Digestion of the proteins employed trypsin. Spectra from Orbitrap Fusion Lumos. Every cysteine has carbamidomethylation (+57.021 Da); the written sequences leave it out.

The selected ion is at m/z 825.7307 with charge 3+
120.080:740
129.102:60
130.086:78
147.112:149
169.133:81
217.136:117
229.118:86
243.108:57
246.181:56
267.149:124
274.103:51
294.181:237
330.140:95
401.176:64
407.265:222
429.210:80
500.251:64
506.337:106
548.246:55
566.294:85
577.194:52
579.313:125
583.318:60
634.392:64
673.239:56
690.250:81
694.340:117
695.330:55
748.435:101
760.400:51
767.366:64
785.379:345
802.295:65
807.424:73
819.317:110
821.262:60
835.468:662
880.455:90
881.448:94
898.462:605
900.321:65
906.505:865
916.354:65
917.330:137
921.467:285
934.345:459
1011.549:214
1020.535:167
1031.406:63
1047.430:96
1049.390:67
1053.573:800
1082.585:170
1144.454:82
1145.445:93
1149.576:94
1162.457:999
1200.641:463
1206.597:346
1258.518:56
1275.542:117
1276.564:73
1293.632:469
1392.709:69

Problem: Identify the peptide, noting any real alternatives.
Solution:
1. IMSDNEEDIDIFFASNQVLFK - 0.99

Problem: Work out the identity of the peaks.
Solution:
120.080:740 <immonium F>
129.102:60 <y1-H2O>
130.086:78 <y1-NH3>
147.112:149 <y1>
169.133:81 <?>
217.136:117 <a2>
229.118:86 <int. DI>
243.108:57 <int. NQ>
246.181:56 <?>
267.149:124 <?>
274.103:51 <?>
294.181:237 <y2>
330.140:95 <int. SNQ>
401.176:64 <int. ASNQ>
407.265:222 <y3>
429.210:80 <int. SNQV>
500.251:64 <?>
506.337:106 <y4>
548.246:55 <?>
566.294:85 <?>
577.194:52 <?>
579.313:125 <?>
583.318:60 <?>
634.392:64 <y5>
673.239:56 <?>
690.250:81 <?>
694.340:117 <?>
695.330:55 <?>
748.435:101 <y6>
760.400:51 <?>
767.366:64 <?>
785.379:345 <?>
802.295:65 <b7-NH3>
807.424:73 <?>
819.317:110 <b7>
821.262:60 <?>
835.468:662 <y7>
880.455:90 <?>
881.448:94 <?>
898.462:605 <?>
900.321:65 <?>
906.505:865 <y8>
916.354:65 <?>
917.330:137 <?>
921.467:285 <?>
934.345:459 <b8>
1011.549:214 <?>
1020.535:167 <?>
1031.406:63 <?>
1047.430:96 <b9>
1049.390:67 <?>
1053.573:800 <y9>
1082.585:170 <?>
1144.454:82 <b10-H2O>
1145.445:93 <?>
1149.576:94 <?>
1162.457:999 <b10>
1200.641:463 <y10>
1206.597:346 <?>
1258.518:56 <b11-NH3>
1275.542:117 <b11>
1276.564:73 <?>
1293.632:469 <?>
1392.709:69 <?>
Likely also present: QGVQGISDLIAVSGEVNLDFADVK (3+, m/z 825.43): y2 at 246.181 | y5 at 579.313 | b6 at 583.318 | y6 at 694.340 | b8 at 785.379 | y7 at 807.424 | b9 at 898.462 | y8 at 921.467 | b10 at 1011.549 | y9 at 1020.535 | b11 at 1082.585 | y10 at 1149.576 | y11 at 1206.597 | y12 at 1293.632 | y13 at 1392.709